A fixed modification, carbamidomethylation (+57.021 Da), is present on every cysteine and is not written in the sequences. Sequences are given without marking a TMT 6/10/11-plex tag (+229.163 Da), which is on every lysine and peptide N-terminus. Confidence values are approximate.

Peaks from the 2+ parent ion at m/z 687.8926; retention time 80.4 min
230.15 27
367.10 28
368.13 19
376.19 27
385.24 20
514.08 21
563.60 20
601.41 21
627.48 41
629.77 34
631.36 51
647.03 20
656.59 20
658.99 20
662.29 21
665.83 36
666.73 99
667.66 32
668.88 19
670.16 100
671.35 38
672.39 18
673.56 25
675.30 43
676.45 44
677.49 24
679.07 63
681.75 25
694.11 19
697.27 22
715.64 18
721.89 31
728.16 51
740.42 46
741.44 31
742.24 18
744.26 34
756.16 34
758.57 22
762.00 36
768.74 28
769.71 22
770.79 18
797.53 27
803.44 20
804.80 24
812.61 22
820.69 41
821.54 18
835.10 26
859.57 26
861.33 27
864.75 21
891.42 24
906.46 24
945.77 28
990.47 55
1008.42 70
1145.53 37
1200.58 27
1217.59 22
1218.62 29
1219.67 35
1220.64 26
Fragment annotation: y3 385.24, y5 631.36, y7 861.33, y8 1008.42, b1 367.10, b2 514.08, b4 744.26, b5 891.42, b6 990.47, b8 1200.58, parent-H2O(2+) 679.07
First choice: HFTEFVPLR [firm]
Modified residues: only the fixed ones
Formula: C63[13C]4H100N15[15N]O15
Precursor error: +3.5 ppm
Explained intensity: 21%
Protein match: V-type proton ATPase catalytic subunit A (ATP6V1A, P38606)
Position in protein: 468-476
Order not fixed by the main ion series: T3-E4, P7-L8

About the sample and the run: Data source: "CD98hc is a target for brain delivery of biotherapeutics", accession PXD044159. Species sampled: Homo sapiens. Peptides were produced with trypsin as the protease. MS instrument: Orbitrap Fusion | fragmentation: CID. Low-resolution MS/MS; allow 0.5 m/z on fragment masses.